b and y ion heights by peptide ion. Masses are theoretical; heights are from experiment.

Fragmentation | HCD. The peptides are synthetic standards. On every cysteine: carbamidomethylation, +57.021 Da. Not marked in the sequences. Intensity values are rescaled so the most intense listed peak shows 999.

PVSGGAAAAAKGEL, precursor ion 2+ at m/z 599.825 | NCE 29
Mz 132.102 Int 23 y1
Mz 197.128 Int 726 b2
Mz 261.145 Int 6 y2
Mz 284.160 Int 217 b3
Mz 318.166 Int 15 y3
Mz 341.182 Int 63 b4
Mz 398.203 Int 50 b5
Mz 441.246 Int 50 b11^2
Mz 446.261 Int 203 y4
Mz 469.241 Int 118 b6
Mz 469.756 Int 48 b12^2
Mz 501.764 Int 19 y12^2
Mz 517.298 Int 150 y5
Mz 534.278 Int 251 b13^2
Mz 540.278 Int 118 b7
Mz 551.299 Int 12 y13^2
Mz 588.335 Int 167 y6
Mz 611.315 Int 102 b8
Mz 659.372 Int 183 y7
Mz 682.352 Int 95 b9
Mz 730.409 Int 186 y8
Mz 753.389 Int 99 b10
Mz 801.446 Int 60 y9
Mz 858.468 Int 84 y10
Mz 881.484 Int 22 b11
Mz 915.489 Int 186 y11
Mz 938.505 Int 18 b12
Mz 1002.521 Int 999 y12
Mz 1067.548 Int 20 b13
Mz 1101.590 Int 117 y13

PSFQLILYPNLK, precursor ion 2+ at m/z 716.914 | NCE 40
Mz 147.113 Int 791 y1
Mz 185.092 Int 600 b2
Mz 260.197 Int 428 y2
Mz 332.160 Int 203 b3
Mz 374.240 Int 87 y3
Mz 460.219 Int 293 b4
Mz 471.293 Int 999 y4
Mz 573.303 Int 174 b5
Mz 634.356 Int 240 y5
Mz 686.387 Int 143 b6
Mz 747.440 Int 105 y6
Mz 860.524 Int 80 y7

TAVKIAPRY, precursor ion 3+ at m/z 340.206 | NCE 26
Mz 173.092 Int 191 b2
Mz 182.081 Int 16 y1
Mz 200.631 Int 9 b4^2
Mz 218.121 Int 75 y3^2
Mz 253.640 Int 20 y4^2
Mz 292.692 Int 26 b6^2
Mz 338.182 Int 28 y2
Mz 341.218 Int 25 b7^2
Mz 374.229 Int 473 y6^2
Mz 400.255 Int 21 b4
Mz 423.763 Int 243 y7^2
Mz 435.235 Int 687 y3
Mz 459.282 Int 455 y8^2
Mz 506.272 Int 659 y4
Mz 513.340 Int 39 b5
Mz 584.377 Int 14 b6
Mz 619.356 Int 999 y5
Mz 747.451 Int 244 y6

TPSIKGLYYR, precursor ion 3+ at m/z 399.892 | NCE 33
Mz 175.119 Int 242 y1
Mz 199.108 Int 102 b2
Mz 251.126 Int 41 y3^2
Mz 286.140 Int 15 b3
Mz 338.182 Int 302 y2
Mz 400.227 Int 769 y6^2
Mz 456.769 Int 92 y7^2
Mz 500.285 Int 543 y8^2
Mz 501.246 Int 490 y3
Mz 548.811 Int 293 y9^2
Mz 584.340 Int 15 b6
Mz 614.330 Int 134 y4
Mz 671.351 Int 999 y5
Mz 799.446 Int 501 y6
Mz 912.530 Int 70 y7
Mz 999.562 Int 73 y8

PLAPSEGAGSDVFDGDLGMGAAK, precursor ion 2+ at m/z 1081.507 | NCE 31
Mz 147.113 Int 52 y1
Mz 211.144 Int 326 b2
Mz 218.150 Int 83 y2
Mz 282.181 Int 323 b3
Mz 346.208 Int 132 y4
Mz 534.270 Int 149 y6
Mz 595.309 Int 96 b6
Mz 647.354 Int 192 y7
Mz 723.367 Int 67 b8
Mz 819.403 Int 300 y9
Mz 934.430 Int 92 y10
Mz 940.920 Int 533 y20^2
Mz 976.439 Int 220 y21^2
Mz 982.448 Int 63 b11
Mz 1081.516 Int 999 b12
Mz 1180.567 Int 103 y12
Mz 1295.594 Int 61 y13
Mz 1439.647 Int 198 y15
Mz 1510.684 Int 53 y16
Mz 1567.706 Int 122 y17
Mz 1880.833 Int 74 y20

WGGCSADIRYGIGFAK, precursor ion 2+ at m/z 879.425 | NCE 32
Mz 147.113 Int 563 y1
Mz 218.150 Int 691 y2
Mz 244.108 Int 263 b2
Mz 301.130 Int 270 b3
Mz 365.218 Int 191 y3
Mz 422.240 Int 495 y4
Mz 461.160 Int 110 b4
Mz 512.801 Int 129 y9^2
Mz 535.324 Int 72 y5
Mz 548.192 Int 87 b5
Mz 592.345 Int 146 y6
Mz 612.267 Int 41 b11^2
Mz 619.229 Int 22 b6
Mz 649.349 Int 55 y12^2
Mz 697.320 Int 59 b13^2
Mz 729.364 Int 152 y13^2
Mz 734.256 Int 192 b7
Mz 755.409 Int 156 y7
Mz 757.875 Int 363 y14^2
Mz 770.854 Int 49 b14^2
Mz 786.385 Int 574 y15^2
Mz 806.372 Int 49 b15^2
Mz 911.510 Int 325 y8
Mz 1003.441 Int 128 b9
Mz 1024.594 Int 999 y9
Mz 1139.621 Int 323 y10
Mz 1166.505 Int 44 b10
Mz 1210.658 Int 225 y11
Mz 1223.526 Int 116 b11
Mz 1297.690 Int 414 y12
Mz 1336.610 Int 122 b12
Mz 1393.632 Int 145 b13
Mz 1457.721 Int 66 y13
Mz 1514.742 Int 197 y14
Mz 1540.700 Int 105 b14
Mz 1571.763 Int 312 y15
Mz 1611.737 Int 106 b15

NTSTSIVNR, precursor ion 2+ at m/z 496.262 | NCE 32
Mz 175.119 Int 118 y1
Mz 216.098 Int 387 b2
Mz 251.161 Int 4 y4^2
Mz 289.162 Int 108 y2
Mz 294.677 Int 5 y5^2
Mz 303.130 Int 17 b3
Mz 345.201 Int 6 y6^2
Mz 388.230 Int 325 y3
Mz 501.314 Int 216 y4
Mz 588.346 Int 503 y5
Mz 689.394 Int 534 y6
Mz 776.426 Int 999 y7
Mz 877.474 Int 45 y8

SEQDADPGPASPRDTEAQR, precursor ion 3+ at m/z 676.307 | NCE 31
Mz 175.119 Int 20 y1
Mz 217.082 Int 74 b2
Mz 345.140 Int 18 b3
Mz 460.167 Int 24 b4
Mz 486.746 Int 13 y8^2
Mz 530.263 Int 17 y9^2
Mz 614.307 Int 31 y11^2
Mz 642.818 Int 34 y12^2
Mz 691.345 Int 999 y13^2
Mz 748.858 Int 90 y14^2
Mz 784.377 Int 98 y15^2
Mz 841.890 Int 147 y16^2
Mz 905.919 Int 74 y17^2

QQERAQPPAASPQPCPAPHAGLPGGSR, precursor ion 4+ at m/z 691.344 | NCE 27
Mz 175.119 Int 16 y1
Mz 237.127 Int 5 y5^2
Mz 257.124 Int 10 b2
Mz 307.156 Int 11 b5^2
Mz 371.186 Int 62 b6^2
Mz 376.194 Int 5 y4
Mz 386.167 Int 6 b3
Mz 419.712 Int 197 b7^2
Mz 458.563 Int 63 y14^3
Mz 468.238 Int 107 b8^2
Mz 473.247 Int 105 y5
Mz 474.754 Int 71 y10^2
Mz 501.249 Int 11 y15^3
Mz 503.757 Int 142 b9^2
Mz 533.600 Int 346 y16^3
Mz 539.275 Int 183 b10^2
Mz 542.268 Int 18 b4
Mz 558.799 Int 122 y12^2
Mz 562.611 Int 75 y17^3
Mz 582.791 Int 188 b11^2
Mz 613.305 Int 48 b5
Mz 631.318 Int 24 b12^2
Mz 638.814 Int 35 y13^2
Mz 642.320 Int 24 y20^3
Mz 643.352 Int 62 y7
Mz 674.671 Int 626 y21^3
Mz 687.341 Int 999 y14^2
Mz 695.347 Int 38 b13^2
Mz 714.389 Int 61 y8
Mz 741.364 Int 694 b6
Mz 751.370 Int 24 y15^2
Mz 799.896 Int 422 y16^2
Mz 834.408 Int 11 b25^3
Mz 836.084 Int 11 y25^3
Mz 838.417 Int 11 b7
Mz 843.412 Int 111 y17^2
Mz 851.448 Int 17 y9
Mz 878.931 Int 67 y18^2
Mz 914.450 Int 34 y19^2
Mz 948.501 Int 68 y10
Mz 962.976 Int 64 y20^2
Mz 1006.506 Int 39 b9
Mz 1011.502 Int 31 y21^2
Mz 1077.544 Int 56 b10
Mz 1116.591 Int 53 y12
Mz 1164.576 Int 145 b11
Mz 1373.674 Int 43 y14